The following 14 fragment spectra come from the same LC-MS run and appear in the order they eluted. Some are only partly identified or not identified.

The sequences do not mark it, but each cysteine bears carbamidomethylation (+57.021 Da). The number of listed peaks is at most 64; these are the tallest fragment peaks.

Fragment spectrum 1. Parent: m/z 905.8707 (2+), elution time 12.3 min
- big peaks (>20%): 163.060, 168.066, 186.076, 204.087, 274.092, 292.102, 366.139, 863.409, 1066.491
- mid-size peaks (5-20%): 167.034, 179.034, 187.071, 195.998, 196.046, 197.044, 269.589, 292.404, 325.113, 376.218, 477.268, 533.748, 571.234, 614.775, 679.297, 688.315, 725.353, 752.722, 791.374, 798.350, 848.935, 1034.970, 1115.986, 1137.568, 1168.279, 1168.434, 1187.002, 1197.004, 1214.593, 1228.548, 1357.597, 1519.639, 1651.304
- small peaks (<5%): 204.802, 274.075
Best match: ADEATTQK + O-linked sugar of composition HexNAc1Hex1NeuAc2 (+947.323 Da) (site open) - very likely
Identified fragments:
| m/z | ion |
|---|---|
| 168.066 | HexNAc-2H2O oxonium |
| 186.076 | HexNAc-H2O oxonium |
| 187.071 | b2 |
| 204.087 | HexNAc oxonium |
| 274.092 | NeuAc-H2O oxonium |
| 292.102 | NeuAc oxonium |
| 366.139 | HexHexNAc oxonium |
| 376.218 | y3 |
| 477.268 | y4 |
| 533.748 | Y1++ |
| 571.234 | b6-H2O |
| 863.409 | Y0 |
| 1066.491 | Y1 |

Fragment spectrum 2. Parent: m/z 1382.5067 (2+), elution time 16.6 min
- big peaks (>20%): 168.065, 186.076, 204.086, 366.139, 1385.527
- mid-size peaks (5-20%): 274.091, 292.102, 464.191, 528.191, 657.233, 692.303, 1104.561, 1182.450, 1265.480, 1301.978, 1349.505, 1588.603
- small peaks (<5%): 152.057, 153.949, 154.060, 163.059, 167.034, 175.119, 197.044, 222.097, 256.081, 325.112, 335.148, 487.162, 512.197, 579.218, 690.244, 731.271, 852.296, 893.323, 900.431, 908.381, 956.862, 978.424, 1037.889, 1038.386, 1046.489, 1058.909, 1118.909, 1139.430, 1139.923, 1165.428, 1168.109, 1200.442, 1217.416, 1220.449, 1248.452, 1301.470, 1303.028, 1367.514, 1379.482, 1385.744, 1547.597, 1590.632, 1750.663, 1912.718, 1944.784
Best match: NCTDIDECR with an N-glycan of about 1582 Da, composition not settled - very likely
Identified fragments:
| m/z | ion |
|---|---|
| 168.065 | HexNAc-2H2O oxonium |
| 175.119 | y1 |
| 186.076 | HexNAc-H2O oxonium |
| 204.086 | HexNAc oxonium |
| 335.148 | y2 |
| 366.139 | HexHexNAc oxonium |
| 464.191 | y3 |
| 528.191 | Hex2HexNAc oxonium |
| 579.218 | y4 |
| 692.303 | y5 |
| 908.381 | y7 |
| 956.862 | Y4++ |
| 1037.889 | Y5++ |
| 1038.386 | Y5++ M+1 |
| 1182.450 | Y0 |
| 1385.527 | Y1 |
| 1588.603 | Y2 |
| 1750.663 | Y3 |
| 1912.718 | Y4 |

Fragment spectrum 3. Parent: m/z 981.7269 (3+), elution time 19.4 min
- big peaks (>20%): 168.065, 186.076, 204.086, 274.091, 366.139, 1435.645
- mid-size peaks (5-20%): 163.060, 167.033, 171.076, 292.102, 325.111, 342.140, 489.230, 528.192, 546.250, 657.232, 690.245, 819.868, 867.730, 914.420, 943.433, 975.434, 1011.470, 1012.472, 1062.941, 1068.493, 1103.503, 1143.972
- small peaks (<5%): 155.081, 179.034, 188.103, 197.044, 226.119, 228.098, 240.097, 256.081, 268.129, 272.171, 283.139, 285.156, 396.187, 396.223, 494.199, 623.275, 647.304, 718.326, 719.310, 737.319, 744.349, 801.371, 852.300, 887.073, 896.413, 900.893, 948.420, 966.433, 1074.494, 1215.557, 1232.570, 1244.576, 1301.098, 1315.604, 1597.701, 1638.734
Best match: AN(+1710.60)VTSENNMPR - very likely
Intensity explained: 65% | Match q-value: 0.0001
Identified fragments:
| m/z | ion |
|---|---|
| 168.065 | HexNAc-2H2O oxonium |
| 186.076 | HexNAc-H2O oxonium |
| 204.086 | HexNAc oxonium |
| 268.129 | b3-NH3 |
| 272.171 | y2 |
| 274.091 | NeuAc-H2O oxonium |
| 285.156 | b3 |
| 292.102 | NeuAc oxonium |
| 366.139 | HexHexNAc oxonium |
| 528.192 | Hex2HexNAc oxonium |
| 657.232 | HexHexNAcNeuAc oxonium |
| 718.326 | Y1++ |
| 819.868 | Y2++ |
| 900.893 | Y3++ |
| 948.420 | y8 |
| 1062.941 | Y5++ |
| 1232.570 | Y0 |
| 1435.645 | Y1 |
| 1638.734 | Y2 |

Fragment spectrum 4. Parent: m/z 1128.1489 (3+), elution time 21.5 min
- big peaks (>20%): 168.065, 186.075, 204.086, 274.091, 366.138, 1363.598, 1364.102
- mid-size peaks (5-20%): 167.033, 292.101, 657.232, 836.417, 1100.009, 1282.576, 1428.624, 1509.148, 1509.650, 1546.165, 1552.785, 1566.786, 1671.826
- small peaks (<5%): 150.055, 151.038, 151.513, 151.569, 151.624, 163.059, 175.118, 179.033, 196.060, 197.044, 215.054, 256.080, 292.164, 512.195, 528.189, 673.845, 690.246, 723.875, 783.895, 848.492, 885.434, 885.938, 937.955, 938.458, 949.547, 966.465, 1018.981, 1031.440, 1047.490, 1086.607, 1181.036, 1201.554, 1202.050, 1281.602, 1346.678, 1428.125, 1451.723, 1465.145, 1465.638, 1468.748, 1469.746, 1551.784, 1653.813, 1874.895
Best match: YN(+2018.71)HTGQVIIYR - very likely
Intensity explained: 60% | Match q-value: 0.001
Identified fragments:
| m/z | ion |
|---|---|
| 168.065 | HexNAc-2H2O oxonium |
| 175.118 | y1 |
| 186.075 | HexNAc-H2O oxonium |
| 204.086 | HexNAc oxonium |
| 274.091 | NeuAc-H2O oxonium |
| 292.101 | NeuAc oxonium |
| 366.138 | HexHexNAc oxonium |
| 512.195 | HexHexNAcFuc oxonium |
| 528.189 | Hex2HexNAc oxonium |
| 657.232 | HexHexNAcNeuAc oxonium |
| 783.895 | Y1++ |
| 848.492 | y7 |
| 885.434 | Y2++ |
| 885.938 | Y2++ M+1 |
| 949.547 | y8 |
| 966.465 | Y3++ |
| 1047.490 | Y4++ |
| 1086.607 | y9 |
| 1566.786 | Y1 |

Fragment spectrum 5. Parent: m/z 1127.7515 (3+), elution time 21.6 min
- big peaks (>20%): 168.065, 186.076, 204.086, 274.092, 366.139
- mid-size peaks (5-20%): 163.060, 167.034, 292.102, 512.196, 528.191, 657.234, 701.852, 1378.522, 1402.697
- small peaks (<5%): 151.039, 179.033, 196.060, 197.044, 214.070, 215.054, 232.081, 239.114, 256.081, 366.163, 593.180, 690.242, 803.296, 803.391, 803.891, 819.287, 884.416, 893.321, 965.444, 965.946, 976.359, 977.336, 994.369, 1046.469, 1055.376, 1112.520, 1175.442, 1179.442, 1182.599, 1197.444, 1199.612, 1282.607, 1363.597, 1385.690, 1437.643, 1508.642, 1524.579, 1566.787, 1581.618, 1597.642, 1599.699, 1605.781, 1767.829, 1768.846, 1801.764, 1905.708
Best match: ASCNCSNSIY carrying about 2206 Da of N-glycan of unsettled composition - very likely
Identified fragments:
| m/z | ion |
|---|---|
| 168.065 | HexNAc-2H2O oxonium |
| 186.076 | HexNAc-H2O oxonium |
| 204.086 | HexNAc oxonium |
| 274.092 | NeuAc-H2O oxonium |
| 292.102 | NeuAc oxonium |
| 366.139 | HexHexNAc oxonium |
| 512.196 | HexHexNAcFuc oxonium |
| 528.191 | Hex2HexNAc oxonium |
| 593.180 | b5 |
| 657.234 | HexHexNAcNeuAc oxonium |
| 976.359 | b9-H2O |
| 977.336 | b9-NH3 |
| 994.369 | b9 |
| 1175.442 | Y0 |
| 1378.522 | Y1 |
| 1524.579 | Y1+Fuc |
| 1581.618 | Y2 |
| 1905.708 | Y4 |

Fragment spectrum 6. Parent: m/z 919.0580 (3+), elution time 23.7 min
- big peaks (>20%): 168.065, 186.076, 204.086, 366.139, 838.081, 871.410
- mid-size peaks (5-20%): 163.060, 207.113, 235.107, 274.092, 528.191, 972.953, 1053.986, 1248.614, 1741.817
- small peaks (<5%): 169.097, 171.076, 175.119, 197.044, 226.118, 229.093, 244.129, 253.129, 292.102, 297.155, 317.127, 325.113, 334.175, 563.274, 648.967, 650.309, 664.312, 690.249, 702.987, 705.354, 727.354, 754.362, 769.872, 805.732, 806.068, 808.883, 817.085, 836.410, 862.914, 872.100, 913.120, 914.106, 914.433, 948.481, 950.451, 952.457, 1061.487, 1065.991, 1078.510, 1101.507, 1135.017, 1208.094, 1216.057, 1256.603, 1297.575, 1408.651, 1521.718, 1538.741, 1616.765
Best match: AYVCGIQNSVSANR carrying about 1216 Da of N-glycan of unsettled composition - very likely
Identified fragments:
| m/z | ion |
|---|---|
| 168.065 | HexNAc-2H2O oxonium |
| 175.119 | y1 |
| 186.076 | HexNAc-H2O oxonium |
| 204.086 | HexNAc oxonium |
| 207.113 | a2 |
| 235.107 | b2 |
| 317.127 | internal-VCG |
| 334.175 | b3 |
| 366.139 | HexHexNAc oxonium |
| 528.191 | Hex2HexNAc oxonium |
| 648.967 | Y2+++ |
| 664.312 | b6 |
| 702.987 | Y3+++ |
| 769.872 | Y0++ |
| 871.410 | Y1++ |
| 972.953 | Y2++ |
| 1053.986 | Y3++ |
| 1135.017 | Y4++ |
| 1538.741 | Y0 |
| 1741.817 | Y1 |

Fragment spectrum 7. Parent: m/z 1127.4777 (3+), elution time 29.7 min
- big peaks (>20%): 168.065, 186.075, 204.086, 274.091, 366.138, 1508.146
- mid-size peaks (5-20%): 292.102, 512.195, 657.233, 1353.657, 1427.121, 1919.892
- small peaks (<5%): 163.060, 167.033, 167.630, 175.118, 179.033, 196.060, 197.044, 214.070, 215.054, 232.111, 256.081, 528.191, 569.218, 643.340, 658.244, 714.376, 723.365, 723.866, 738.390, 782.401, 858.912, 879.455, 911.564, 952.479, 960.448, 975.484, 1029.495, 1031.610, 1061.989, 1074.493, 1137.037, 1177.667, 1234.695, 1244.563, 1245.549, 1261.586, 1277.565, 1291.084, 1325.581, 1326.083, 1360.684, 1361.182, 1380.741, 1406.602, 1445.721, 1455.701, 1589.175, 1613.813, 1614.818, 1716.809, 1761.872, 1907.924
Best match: SFMVNWTHAPGNVEK carrying about 1664 Da of N-glycan of unsettled composition - very likely
Identified fragments:
| m/z | ion |
|---|---|
| 168.065 | HexNAc-2H2O oxonium |
| 186.075 | HexNAc-H2O oxonium |
| 204.086 | HexNAc oxonium |
| 366.138 | HexHexNAc oxonium |
| 528.191 | Hex2HexNAc oxonium |
| 643.340 | y6 |
| 714.376 | y7 |
| 858.912 | Y0++ |
| 952.479 | y9 |
| 960.448 | Y1++ |
| 1061.989 | Y2++ |
| 1074.493 | b9 |
| 1325.581 | b12-NH3 |
| 1716.809 | Y0 |
| 1919.892 | Y1 |

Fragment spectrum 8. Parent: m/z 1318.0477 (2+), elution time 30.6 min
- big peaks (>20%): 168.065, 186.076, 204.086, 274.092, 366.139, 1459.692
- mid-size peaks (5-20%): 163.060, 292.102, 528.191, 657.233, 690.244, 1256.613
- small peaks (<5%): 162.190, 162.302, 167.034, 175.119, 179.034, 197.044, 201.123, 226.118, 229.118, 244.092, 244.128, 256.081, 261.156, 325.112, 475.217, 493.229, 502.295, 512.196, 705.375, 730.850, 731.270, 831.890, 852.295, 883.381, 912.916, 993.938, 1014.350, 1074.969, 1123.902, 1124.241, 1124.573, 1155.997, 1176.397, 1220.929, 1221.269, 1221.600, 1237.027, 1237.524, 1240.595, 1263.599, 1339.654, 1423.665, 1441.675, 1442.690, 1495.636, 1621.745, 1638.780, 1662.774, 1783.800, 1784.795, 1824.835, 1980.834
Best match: DIYTFDGALNK carrying about 1378 Da of N-glycan of unsettled composition - very likely
Identified fragments:
| m/z | ion |
|---|---|
| 168.065 | HexNAc-2H2O oxonium |
| 186.076 | HexNAc-H2O oxonium |
| 201.123 | a2 |
| 204.086 | HexNAc oxonium |
| 229.118 | b2 |
| 244.092 | internal-DGA |
| 244.128 | y2-NH3 |
| 261.156 | y2 |
| 366.139 | HexHexNAc oxonium |
| 475.217 | b4-H2O |
| 493.229 | b4 |
| 502.295 | y5 |
| 528.191 | Hex2HexNAc oxonium |
| 831.890 | Y2++ |
| 883.381 | b8 |
| 912.916 | Y3++ |
| 993.938 | Y4++ |
| 1074.969 | Y5++ |
| 1256.613 | Y0 |
| 1459.692 | Y1 |
| 1662.774 | Y2 |
| 1824.835 | Y3 |

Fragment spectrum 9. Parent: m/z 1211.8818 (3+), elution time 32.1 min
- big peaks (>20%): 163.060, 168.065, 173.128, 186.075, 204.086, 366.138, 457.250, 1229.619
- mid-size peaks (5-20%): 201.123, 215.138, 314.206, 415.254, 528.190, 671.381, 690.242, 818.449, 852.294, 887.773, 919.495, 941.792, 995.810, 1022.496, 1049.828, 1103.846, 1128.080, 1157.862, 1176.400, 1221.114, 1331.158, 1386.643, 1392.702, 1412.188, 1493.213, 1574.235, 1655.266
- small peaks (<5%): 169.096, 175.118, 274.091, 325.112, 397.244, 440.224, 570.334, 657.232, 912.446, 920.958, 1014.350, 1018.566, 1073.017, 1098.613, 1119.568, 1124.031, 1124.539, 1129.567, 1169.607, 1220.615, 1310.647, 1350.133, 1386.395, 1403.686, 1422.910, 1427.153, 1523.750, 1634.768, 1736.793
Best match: TVLTPATNHMGNVTFTIPANR with an N-glycan of about 1378 Da, composition not settled - very likely
Identified fragments:
| m/z | ion |
|---|---|
| 168.065 | HexNAc-2H2O oxonium |
| 169.096 | internal-PA |
| 173.128 | a2 |
| 175.118 | y1 |
| 186.075 | HexNAc-H2O oxonium |
| 201.123 | b2 |
| 204.086 | HexNAc oxonium |
| 215.138 | internal-LT |
| 314.206 | b3 |
| 366.138 | HexHexNAc oxonium |
| 397.244 | b4-H2O |
| 415.254 | b4 |
| 440.224 | y4-NH3 |
| 457.250 | y4 |
| 528.190 | Hex2HexNAc oxonium |
| 570.334 | y5 |
| 671.381 | y6 |
| 818.449 | y7 |
| 887.773 | Y2+++ |
| 912.446 | y17-NH3++ |
| 919.495 | y8 |
| 920.958 | y17++ |
| 941.792 | Y3+++ |
| 995.810 | Y4+++ |
| 1018.566 | y9 |
| 1049.828 | Y5+++ |
| 1128.080 | Y0++ |
| 1229.619 | Y1++ |
| 1331.158 | Y2++ |
| 1412.188 | Y3++ |
| 1493.213 | Y4++ |
| 1574.235 | Y5++ |

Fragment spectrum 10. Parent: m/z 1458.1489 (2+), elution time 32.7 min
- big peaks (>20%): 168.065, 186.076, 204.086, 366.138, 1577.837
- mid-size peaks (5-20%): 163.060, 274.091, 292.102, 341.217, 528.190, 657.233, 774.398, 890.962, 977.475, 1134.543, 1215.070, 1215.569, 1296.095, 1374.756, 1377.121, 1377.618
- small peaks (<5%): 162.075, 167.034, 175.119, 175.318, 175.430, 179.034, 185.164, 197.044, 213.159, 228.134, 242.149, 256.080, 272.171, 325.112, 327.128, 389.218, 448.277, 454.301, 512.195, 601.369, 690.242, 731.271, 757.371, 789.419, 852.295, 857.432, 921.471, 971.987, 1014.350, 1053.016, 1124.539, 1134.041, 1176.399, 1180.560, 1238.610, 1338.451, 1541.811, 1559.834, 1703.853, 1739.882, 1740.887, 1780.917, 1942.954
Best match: LVQLFPNDTSLK with an N-glycan of about 1541 Da, composition not settled - very likely
Identified fragments:
| m/z | ion |
|---|---|
| 168.065 | HexNAc-2H2O oxonium |
| 185.164 | a2 |
| 186.076 | HexNAc-H2O oxonium |
| 204.086 | HexNAc oxonium |
| 213.159 | b2 |
| 228.134 | internal-VQ |
| 242.149 | internal-QL |
| 327.128 | internal-PND |
| 341.217 | b3 |
| 366.138 | HexHexNAc oxonium |
| 389.218 | internal-QLF |
| 448.277 | y4 |
| 454.301 | b4 |
| 528.190 | Hex2HexNAc oxonium |
| 601.369 | b5 |
| 757.371 | y7-NH3 |
| 774.398 | y7 |
| 789.419 | Y1++ |
| 890.962 | Y2++ |
| 921.471 | y8 |
| 971.987 | Y3++ |
| 1053.016 | Y4++ |
| 1134.041 | Y5++ |
| 1134.543 | Y5++ M+1 |
| 1374.756 | Y0 |
| 1577.837 | Y1 |
| 1780.917 | Y2 |
| 1942.954 | Y3 |

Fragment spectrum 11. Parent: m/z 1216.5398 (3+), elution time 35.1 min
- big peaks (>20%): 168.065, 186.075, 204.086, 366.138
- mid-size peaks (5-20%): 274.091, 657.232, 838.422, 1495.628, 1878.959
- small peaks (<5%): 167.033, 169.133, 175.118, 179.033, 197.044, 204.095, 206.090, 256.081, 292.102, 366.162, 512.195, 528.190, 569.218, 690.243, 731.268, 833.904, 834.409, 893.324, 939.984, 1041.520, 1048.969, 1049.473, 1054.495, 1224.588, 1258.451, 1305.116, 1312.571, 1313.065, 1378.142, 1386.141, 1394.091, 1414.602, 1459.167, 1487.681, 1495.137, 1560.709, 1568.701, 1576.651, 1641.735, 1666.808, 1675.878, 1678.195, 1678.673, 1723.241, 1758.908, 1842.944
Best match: VLPVNVTDYCQLVR, glycosylated (about 1972 Da of glycan, composition uncertain) - very likely
Identified fragments:
| m/z | ion |
|---|---|
| 168.065 | HexNAc-2H2O oxonium |
| 175.118 | y1 |
| 186.075 | HexNAc-H2O oxonium |
| 204.086 | HexNAc oxonium |
| 366.138 | HexHexNAc oxonium |
| 512.195 | HexHexNAcFuc oxonium |
| 528.190 | Hex2HexNAc oxonium |
| 838.422 | y6 |
| 939.984 | Y1++ |
| 1041.520 | Y2++ |
| 1054.495 | y8 |
| 1675.878 | Y0 |
| 1878.959 | Y1 |

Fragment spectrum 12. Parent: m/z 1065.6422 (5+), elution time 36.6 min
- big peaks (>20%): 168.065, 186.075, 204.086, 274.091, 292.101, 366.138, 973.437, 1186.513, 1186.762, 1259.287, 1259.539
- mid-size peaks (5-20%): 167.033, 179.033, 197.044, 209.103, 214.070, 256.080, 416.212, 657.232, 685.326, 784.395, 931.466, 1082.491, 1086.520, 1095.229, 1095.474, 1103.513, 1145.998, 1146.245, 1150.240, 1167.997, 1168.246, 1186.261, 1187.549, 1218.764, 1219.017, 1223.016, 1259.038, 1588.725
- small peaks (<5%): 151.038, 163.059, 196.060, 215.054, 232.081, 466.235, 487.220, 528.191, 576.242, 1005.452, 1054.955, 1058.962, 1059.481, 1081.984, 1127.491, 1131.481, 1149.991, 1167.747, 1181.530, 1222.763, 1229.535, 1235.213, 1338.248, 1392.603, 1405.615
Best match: none found

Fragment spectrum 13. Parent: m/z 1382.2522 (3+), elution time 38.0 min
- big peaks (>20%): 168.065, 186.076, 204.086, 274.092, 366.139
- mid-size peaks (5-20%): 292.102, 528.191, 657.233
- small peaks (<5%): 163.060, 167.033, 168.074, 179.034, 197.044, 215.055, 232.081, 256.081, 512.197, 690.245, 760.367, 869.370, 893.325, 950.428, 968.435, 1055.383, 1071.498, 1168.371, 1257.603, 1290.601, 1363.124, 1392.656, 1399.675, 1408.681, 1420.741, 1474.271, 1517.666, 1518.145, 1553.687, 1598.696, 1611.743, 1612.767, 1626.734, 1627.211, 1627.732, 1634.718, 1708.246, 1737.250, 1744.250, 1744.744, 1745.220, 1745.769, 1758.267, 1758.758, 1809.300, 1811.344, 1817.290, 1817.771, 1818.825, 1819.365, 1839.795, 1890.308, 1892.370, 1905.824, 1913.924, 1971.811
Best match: unknown

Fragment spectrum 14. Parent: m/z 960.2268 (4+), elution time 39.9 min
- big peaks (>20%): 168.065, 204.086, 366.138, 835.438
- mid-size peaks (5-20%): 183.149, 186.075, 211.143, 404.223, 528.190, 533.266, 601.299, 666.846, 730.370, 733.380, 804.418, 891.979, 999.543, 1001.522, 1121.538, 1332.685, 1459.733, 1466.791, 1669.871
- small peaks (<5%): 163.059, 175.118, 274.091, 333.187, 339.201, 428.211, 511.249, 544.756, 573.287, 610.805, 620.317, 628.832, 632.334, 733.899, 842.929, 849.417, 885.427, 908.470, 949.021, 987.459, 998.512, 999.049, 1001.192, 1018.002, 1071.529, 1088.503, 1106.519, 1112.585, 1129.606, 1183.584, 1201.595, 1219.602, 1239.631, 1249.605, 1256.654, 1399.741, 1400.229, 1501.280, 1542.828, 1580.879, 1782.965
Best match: EANLTSSVTILPLPLQNATVEAGTR plus an N-glycan near 1241 Da; its composition is open, taking the precursor as the M+1 isotope peak - very likely
Identified fragments:
| m/z | ion |
|---|---|
| 168.065 | HexNAc-2H2O oxonium |
| 175.118 | y1 |
| 183.149 | internal-LP-CO |
| 186.075 | HexNAc-H2O oxonium |
| 204.086 | HexNAc oxonium |
| 211.143 | internal-LP |
| 333.187 | y3 |
| 339.201 | internal-PLQ |
| 366.138 | HexHexNAc oxonium |
| 404.223 | y4 |
| 428.211 | b4 |
| 511.249 | b5-H2O |
| 528.190 | Hex2HexNAc oxonium |
| 533.266 | y5 |
| 620.317 | y12-NH3++ |
| 628.832 | y12++ |
| 632.334 | y6 |
| 733.380 | y7 |
| 733.899 | y14++ |
| 804.418 | y8 |
| 885.427 | b9-H2O |
| 998.512 | b10-H2O |
| 1001.192 | Y2+++ |
| 1001.522 | Y2+++ M+1 |
| 1112.585 | b11-NH3 |
| 1129.606 | b11 |
| 1239.631 | y12-NH3 |
| 1256.654 | y12 |
| 1399.741 | Y1++ |
| 1466.791 | y14 |
| 1501.280 | Y2++ |

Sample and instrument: Digestion: trypsin. MS/MS fragmentation: HCD.